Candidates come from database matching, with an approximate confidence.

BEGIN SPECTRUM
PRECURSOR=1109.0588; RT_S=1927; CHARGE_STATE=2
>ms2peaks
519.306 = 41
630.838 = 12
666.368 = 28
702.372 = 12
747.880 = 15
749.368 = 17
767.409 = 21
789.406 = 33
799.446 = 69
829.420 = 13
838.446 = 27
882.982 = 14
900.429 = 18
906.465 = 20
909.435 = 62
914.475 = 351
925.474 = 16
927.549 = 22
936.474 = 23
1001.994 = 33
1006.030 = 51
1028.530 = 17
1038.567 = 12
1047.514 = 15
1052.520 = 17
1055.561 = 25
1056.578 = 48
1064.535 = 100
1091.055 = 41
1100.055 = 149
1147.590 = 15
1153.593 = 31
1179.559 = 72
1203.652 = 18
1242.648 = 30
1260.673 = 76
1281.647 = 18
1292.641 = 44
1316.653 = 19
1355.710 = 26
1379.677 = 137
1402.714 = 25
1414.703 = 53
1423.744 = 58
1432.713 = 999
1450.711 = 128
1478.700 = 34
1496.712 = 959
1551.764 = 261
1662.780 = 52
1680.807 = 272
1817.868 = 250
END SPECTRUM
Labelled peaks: y6 at 702.372 | y7 at 789.406 | y8 at 936.474 | y9 at 1064.535 | y10 at 1179.559 | y11 at 1292.641 | y12 at 1379.677 | y13 at 1450.711 | y14 at 1551.764 | y15 at 1680.807 | y16 at 1817.868 | y16++ at 909.435 | y18++ at 1001.994 | y19++ at 1052.520 | b7 at 767.409 | b8 at 838.446 | b9 at 925.474 | b10 at 1038.567 | b11 at 1153.593 | b12 at 1281.647 | y9-NH3 at 1047.514 | y13-H2O at 1432.713 | y16-H2O++ at 900.429 | b5-H2O at 519.306 | b14-H2O++ at 749.368 | prec-H2O++ at 1100.055
Best hit: LTGKHETASIDQFSWGVANR - confident
PTMs: none
Elemental formula: C97H149N29O31
Observed mass: 2216.103 Da

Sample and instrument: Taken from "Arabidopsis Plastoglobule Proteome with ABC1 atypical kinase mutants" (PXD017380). Organism: Arabidopsis thaliana. Recorded for this sample: strain: Col-0; time: 2.5 weeks growth; medium: soil, 16 hour photoperiod. The enzyme used for digestion was trypsin. Instrument: Q Exactive.